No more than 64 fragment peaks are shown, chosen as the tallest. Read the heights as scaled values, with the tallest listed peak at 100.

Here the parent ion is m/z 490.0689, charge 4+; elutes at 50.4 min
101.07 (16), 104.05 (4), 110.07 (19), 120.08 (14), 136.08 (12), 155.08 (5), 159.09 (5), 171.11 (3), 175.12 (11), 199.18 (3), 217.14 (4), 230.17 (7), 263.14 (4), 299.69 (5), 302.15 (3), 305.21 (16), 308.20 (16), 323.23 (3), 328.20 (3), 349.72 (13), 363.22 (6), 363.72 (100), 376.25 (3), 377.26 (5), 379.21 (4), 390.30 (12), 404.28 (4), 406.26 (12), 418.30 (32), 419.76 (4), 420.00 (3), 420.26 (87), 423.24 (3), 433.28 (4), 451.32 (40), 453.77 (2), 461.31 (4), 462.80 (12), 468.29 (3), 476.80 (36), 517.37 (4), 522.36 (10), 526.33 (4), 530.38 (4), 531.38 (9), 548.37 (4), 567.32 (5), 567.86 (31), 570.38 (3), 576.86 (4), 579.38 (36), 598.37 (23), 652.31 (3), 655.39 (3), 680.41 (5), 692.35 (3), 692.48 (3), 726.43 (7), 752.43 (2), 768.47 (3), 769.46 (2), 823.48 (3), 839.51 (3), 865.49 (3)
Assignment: (tmtpro)-VGHQLIVTILGAK(tmtpro) (99%)
Molecular formula: C78[13C]14H159N19[15N]4O22 | Calculated monoisotopic mass: 1956.2381 Da | Precursor error: +4.3 ppm | Cleavages seen: 11 of 12 | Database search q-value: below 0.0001 | Source protein: Regulating synaptic membrane exocytosis protein 2 (Rims2, Q9EQZ7) | Protein positions: 827-839 | Measured neutral mass: 1956.246 Da | Stretches of unproven order: none
Peak assignments: 363.72: b4(2+) | 420.26: b5(2+) | 451.32: y1 | 476.80: b6(2+) | 579.38: y3 | 567.86: b8-H2O(2+) | 598.37: b3 | 110.07: immonium H | 101.07: immonium Q | 305.21: cleaved tag | 522.36: y2 | 726.43: b4 | 299.69: b3(2+) | 461.31: b2 | 404.28: b1 | 576.86: b8(2+) | 379.21: internal HQL | 526.33: b7(2+) | 570.38: a3 | 839.51: b5 | 468.29: b6-NH3(2+) | 171.11: internal LG

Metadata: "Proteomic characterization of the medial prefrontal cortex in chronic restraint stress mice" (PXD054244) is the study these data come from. The sample originates from Mus musculus. Experimental condition: material: medial prefrontal cortex. The peptides result from digestion with trypsin. Spectra from Orbitrap Fusion Lumos.